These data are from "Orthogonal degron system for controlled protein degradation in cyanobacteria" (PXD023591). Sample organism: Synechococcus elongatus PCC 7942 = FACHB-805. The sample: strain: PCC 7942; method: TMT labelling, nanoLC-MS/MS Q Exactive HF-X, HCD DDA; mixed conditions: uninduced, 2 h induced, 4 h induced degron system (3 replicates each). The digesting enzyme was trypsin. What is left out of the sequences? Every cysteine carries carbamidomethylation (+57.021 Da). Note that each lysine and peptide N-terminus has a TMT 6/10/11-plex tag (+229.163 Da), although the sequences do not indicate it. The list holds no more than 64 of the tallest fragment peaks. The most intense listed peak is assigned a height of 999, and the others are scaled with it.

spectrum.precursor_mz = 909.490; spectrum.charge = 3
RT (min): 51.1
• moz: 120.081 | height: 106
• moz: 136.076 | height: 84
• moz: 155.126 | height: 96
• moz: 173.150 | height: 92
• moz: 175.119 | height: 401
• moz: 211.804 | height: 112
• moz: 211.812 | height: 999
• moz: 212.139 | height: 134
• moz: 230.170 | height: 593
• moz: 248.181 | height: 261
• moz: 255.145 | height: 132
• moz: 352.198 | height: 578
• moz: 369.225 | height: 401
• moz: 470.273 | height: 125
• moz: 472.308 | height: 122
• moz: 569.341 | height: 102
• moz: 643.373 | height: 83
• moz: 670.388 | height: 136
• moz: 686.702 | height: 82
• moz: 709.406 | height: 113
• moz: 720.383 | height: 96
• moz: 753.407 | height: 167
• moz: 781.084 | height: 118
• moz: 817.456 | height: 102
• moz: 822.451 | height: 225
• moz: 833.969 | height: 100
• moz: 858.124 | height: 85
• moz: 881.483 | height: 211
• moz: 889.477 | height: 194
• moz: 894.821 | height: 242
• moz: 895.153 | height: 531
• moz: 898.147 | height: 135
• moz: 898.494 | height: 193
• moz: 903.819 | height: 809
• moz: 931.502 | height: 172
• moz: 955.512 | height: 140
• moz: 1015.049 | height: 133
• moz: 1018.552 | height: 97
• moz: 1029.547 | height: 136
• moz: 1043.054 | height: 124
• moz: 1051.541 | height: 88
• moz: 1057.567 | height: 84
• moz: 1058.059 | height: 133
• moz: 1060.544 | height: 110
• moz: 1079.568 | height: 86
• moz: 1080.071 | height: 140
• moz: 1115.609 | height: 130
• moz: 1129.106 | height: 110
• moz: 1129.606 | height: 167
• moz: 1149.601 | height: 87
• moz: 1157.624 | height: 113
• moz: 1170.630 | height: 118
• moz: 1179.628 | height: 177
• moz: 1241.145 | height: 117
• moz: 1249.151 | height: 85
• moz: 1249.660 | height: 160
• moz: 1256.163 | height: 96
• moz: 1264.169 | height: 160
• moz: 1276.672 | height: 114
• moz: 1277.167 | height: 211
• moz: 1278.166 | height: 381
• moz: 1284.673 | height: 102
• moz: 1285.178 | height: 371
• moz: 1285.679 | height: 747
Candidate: QREVFEQYKENFTVTPPR [0.99]
Calculated monoisotopic mass: 2725.4593 Da
Intensity explained: 44%
Bond coverage: 11 of 17
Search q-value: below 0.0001
Source protein: Photosystem II extrinsic protein U (psbU, Q31M07)
Protein's organism: Synechococcus elongatus
Neutral mass: 2725.448 Da
Peak labels:
m/z 903.819: parent-NH3^3
m/z 230.170: intact tag
m/z 352.198: y3-NH3
m/z 369.225: y3
m/z 175.119: y1
m/z 1277.167: b17^2 M+1
m/z 898.494: b10^2
m/z 1179.628: b15^2
m/z 931.502: y8
m/z 1129.606: b14^2 M+1
m/z 955.512: b11^2
m/z 1080.071: b13^2 M+1
m/z 670.388: y6
m/z 255.145: y2-NH3
m/z 470.273: y4
m/z 1170.630: b15-H2O^2
m/z 1276.672: b17^2
m/z 709.406: y10^2
m/z 1060.544: y9
m/z 1129.106: b14^2
m/z 120.081: imm(F)
m/z 817.456: y7
m/z 569.341: y5
m/z 833.969: b9^2
m/z 1018.552: b6
m/z 1079.568: b13^2
m/z 136.076: imm(Y)
m/z 643.373: b3